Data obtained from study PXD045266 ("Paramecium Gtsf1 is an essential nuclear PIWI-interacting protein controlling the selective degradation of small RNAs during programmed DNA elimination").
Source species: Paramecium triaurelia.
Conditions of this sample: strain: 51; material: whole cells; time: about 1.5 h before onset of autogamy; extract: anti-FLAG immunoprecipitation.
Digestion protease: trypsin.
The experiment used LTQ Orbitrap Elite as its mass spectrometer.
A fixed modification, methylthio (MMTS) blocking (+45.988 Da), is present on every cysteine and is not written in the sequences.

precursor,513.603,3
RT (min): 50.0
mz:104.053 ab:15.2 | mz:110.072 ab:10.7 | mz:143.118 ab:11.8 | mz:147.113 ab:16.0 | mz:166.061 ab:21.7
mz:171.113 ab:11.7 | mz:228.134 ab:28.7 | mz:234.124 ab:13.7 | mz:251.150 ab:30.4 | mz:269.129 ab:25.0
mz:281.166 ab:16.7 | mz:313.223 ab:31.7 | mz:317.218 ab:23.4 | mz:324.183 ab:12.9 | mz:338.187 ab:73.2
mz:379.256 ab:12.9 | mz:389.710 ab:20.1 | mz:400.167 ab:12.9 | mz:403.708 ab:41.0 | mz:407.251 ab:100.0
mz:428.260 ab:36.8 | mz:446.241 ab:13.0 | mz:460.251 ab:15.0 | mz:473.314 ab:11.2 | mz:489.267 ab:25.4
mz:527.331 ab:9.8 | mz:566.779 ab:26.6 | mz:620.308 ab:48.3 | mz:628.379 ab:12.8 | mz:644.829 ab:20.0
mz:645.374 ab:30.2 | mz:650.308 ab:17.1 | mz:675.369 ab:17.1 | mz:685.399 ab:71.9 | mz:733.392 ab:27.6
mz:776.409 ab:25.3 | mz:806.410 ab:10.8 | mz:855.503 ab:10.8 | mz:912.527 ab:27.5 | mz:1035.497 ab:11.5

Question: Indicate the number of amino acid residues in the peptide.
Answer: 14 residues in total.

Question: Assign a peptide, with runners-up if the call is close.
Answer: RIHPGNMLMGN[Deamidated]GLK
Confidence: 0.98

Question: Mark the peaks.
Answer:
  407.25 b3
  338.19 b6^2+
  620.31 y6
  403.71 b7^2+
  251.15 IH internal
  733.39 y7
  566.78 y11^2+
  489.27 y5
  317.22 y3
  675.37 b6
  281.17 b5^2+
  147.11 y1
  104.05 imm. M
  460.25 b8^2+
  400.17 PGNM internal
  379.26 a3
  143.12 GL-CO internal
  171.11 GL internal
  1035.50 y10
  806.41 b7
  110.07 imm. H

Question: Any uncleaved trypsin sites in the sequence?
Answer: 1; cleavage was missed after R1.

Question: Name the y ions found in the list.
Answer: y1, y3, y5, y6, y7, y10 and y11.